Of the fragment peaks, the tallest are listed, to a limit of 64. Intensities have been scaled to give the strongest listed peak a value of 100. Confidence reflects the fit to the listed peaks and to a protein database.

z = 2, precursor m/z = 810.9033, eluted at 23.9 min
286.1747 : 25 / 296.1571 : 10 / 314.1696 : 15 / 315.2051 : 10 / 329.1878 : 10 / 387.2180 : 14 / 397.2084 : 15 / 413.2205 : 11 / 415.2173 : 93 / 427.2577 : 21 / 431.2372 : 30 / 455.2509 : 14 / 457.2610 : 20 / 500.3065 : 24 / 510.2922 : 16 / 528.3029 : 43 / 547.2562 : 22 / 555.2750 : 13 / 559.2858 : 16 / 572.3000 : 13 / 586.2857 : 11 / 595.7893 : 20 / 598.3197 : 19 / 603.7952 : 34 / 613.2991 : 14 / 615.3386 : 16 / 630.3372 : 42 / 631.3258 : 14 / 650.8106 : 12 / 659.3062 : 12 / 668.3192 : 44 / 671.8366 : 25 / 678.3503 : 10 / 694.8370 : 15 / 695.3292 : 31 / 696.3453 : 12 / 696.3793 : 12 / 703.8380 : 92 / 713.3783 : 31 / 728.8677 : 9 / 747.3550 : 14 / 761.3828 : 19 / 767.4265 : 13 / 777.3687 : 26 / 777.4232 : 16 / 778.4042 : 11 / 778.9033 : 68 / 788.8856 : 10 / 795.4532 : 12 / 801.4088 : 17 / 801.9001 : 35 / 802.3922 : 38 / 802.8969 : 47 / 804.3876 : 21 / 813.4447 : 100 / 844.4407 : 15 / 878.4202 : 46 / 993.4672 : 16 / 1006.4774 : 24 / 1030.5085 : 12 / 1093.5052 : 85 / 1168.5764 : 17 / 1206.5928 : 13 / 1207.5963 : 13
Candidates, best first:
* TIAELSQTM[Oxidation]AQFHK	near certain, 99%
Calculated mass: 1619.7977 Da
Mass error: -3.5 ppm
Matched intensity: 64%
Cleavages seen: 9 of 13
Observed mass: 1619.792 Da
Order not fixed by the main ion series: T1-I2, A10-Q11, F12-K14
Peak annotations:
b_3+ 286.1747
int IAE-H2O 296.1571
int IAE 314.1696
b_4-H2O+ 397.2084
b_4+ 415.2173
y_3+ 431.2372
a_5+ 500.3065
b_5-H2O+ 510.2922
b_5+ 528.3029
y_9++ 547.2562
y_10++ 603.7952
y_5-NH3+ 613.2991
b_6+ 615.3386
y_5+ 630.3372
y_11-H2O++ 659.3062
y_11++ 668.3192
y_12-CH4SO++ 671.8366
y_12-H2O++ 694.8370
y_12-NH3++ 695.3292
y_12++ 703.8380
y_6+ 777.3687
precursor-CH4SO++ 778.9033
precursor-H2O++ 801.9001
precursor-NH3++ 802.3922
precursor-NH3++ iso1 802.8969
b_8+ 844.4407
y_7+ 878.4202
y_8+ 1006.4774
y_9+ 1093.5052
y_10+ 1206.5928
y_10+ iso1 1207.5963

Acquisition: Species: Flavobacterium sp. F52. Recorded for this sample: strain: DSM2064 (UW101); material: whole cells; medium: minimal A medium with glucose. Protease: trypsin. Spectra from Orbitrap Fusion.